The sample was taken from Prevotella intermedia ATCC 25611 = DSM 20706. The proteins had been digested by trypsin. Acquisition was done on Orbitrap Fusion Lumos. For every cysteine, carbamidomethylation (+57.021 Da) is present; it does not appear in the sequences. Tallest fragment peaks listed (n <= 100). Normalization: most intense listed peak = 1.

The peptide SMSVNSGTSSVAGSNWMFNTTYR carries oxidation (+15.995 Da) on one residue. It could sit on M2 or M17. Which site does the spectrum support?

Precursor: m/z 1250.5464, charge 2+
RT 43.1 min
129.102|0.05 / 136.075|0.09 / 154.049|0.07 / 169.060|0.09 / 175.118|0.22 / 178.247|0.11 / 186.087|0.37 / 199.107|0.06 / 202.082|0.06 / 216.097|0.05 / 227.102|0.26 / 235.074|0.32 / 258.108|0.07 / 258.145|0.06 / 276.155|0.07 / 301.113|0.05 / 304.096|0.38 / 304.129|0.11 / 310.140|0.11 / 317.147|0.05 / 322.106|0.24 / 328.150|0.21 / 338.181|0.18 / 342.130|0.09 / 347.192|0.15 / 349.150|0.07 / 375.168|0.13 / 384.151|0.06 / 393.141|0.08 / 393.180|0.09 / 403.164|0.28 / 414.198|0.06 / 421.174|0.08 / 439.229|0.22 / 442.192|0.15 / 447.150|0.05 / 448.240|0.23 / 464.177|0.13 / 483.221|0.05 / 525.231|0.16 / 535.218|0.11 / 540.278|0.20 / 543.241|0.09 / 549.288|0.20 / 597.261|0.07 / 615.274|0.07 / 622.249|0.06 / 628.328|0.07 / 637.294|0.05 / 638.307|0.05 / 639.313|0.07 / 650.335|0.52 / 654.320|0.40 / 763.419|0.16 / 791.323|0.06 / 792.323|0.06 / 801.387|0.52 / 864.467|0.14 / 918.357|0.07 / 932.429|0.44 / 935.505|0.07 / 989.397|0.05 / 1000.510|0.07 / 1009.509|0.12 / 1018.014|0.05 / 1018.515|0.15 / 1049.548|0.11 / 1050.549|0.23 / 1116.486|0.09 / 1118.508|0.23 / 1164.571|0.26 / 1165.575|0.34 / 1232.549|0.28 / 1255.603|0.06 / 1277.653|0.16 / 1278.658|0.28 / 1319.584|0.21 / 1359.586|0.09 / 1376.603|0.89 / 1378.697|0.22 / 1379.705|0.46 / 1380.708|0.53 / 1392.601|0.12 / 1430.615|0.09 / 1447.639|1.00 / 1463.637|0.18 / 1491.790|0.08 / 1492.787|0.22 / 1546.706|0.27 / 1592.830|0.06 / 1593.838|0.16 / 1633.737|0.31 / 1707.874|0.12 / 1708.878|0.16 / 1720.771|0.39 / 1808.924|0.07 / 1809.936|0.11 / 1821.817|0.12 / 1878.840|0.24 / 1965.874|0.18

y7+ at 932.429, y11+ at 1376.603 and y12+ at 1447.639: consistent with M2, not with M17. The modification lies on M2, hence SM(ox)SVNSGTSSVAGSNWMFNTTYR.

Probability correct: 0.99
Peak annotations:
175.12	y1+
338.18	y2+
439.23	y3+
540.28	y4+
654.32	y5+
801.39	y6+
932.43	y7+
1118.51	y8+
1232.55	y9+
1319.58	y10+
1376.60	y11+
1447.64	y12+
1546.71	y13+
1633.74	y14+
1720.77	y15+
1821.82	y16+
1878.84	y17+
1965.87	y18+
235.07	b2+
322.11	b3+
421.17	b4+
535.22	b5+
622.25	b6+
637.29	y5-NH3+
1359.59	y11-NH3+
1430.62	y12-NH3+
258.11	b3-CH4SO+
304.10	b3-H2O+
403.16	b4-H2O+
615.27	b7-CH4SO+
393.18	a4+
202.08	internal-NS
216.10	internal-NT
258.15	internal-SVA
317.15	internal-NTT
136.08	Y immonium